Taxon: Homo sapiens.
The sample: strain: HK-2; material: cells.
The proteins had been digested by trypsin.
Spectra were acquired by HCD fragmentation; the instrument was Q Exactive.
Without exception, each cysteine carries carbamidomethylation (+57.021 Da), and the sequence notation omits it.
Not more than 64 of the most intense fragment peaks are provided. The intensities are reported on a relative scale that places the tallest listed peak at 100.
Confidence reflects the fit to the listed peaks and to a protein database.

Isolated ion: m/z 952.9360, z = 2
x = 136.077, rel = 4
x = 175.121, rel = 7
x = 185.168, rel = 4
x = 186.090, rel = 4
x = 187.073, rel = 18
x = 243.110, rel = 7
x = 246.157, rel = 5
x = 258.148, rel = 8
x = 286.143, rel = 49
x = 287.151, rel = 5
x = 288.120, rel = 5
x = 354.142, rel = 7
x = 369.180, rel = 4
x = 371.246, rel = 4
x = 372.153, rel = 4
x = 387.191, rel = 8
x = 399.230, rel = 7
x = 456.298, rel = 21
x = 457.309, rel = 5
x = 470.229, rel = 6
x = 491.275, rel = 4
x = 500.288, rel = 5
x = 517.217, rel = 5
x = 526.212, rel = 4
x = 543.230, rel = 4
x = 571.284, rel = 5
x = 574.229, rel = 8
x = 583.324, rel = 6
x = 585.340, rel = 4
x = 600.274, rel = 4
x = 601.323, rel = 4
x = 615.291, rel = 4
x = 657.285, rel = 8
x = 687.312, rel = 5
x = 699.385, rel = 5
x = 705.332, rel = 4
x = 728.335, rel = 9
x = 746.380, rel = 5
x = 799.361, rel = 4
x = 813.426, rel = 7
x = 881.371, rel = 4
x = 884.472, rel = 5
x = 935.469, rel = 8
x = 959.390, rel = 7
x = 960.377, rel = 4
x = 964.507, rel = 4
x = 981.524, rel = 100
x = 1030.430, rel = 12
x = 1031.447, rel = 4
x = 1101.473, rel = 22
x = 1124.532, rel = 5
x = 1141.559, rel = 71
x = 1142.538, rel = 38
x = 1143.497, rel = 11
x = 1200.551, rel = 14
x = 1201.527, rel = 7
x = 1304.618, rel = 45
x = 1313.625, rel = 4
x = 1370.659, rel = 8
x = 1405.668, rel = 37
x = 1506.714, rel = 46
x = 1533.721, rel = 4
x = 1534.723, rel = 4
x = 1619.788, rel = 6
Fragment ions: Y immonium at 136.08, b(2)+ at 187.07, b(4)-H2O+ at 354.14, b(4)+ at 372.15, b(5)-H2O+ at 517.22, y(5)-NH3+ at 526.21, y(5)+ at 543.23, b(6)-H2O+ at 574.23, y(6)+ at 600.27, y(7)+ at 657.29, b(7)-H2O+ at 687.31, b(7)+ at 705.33, y(8)+ at 728.34, y(9)+ at 799.36, y(10)+ at 959.39, y(11)+ at 1030.43, y(12)+ at 1101.47, y(13)+ at 1200.55, y(14)+ at 1313.63, y(15)+ at 1370.66, y(16)+ at 1533.72, y(16)+ 13C at 1534.72
First choice: EGGQYGLVAACAAGGQGHAM
Match probability: 0.99
Modified residues: only the fixed ones | Chemical formula: C78H121N25O27S2 | Theoretical neutral mass: 1903.8305 Da | Error: +14.1 ppm | Matched intensity: 22% | Bonds covered: 13 of 19 | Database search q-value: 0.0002 | Protein: Trifunctional enzyme subunit beta, mitochondrial (HADHB, P55084) | Protein positions: 448-467 | Species: Homo sapiens | Measured neutral mass: 1903.857 Da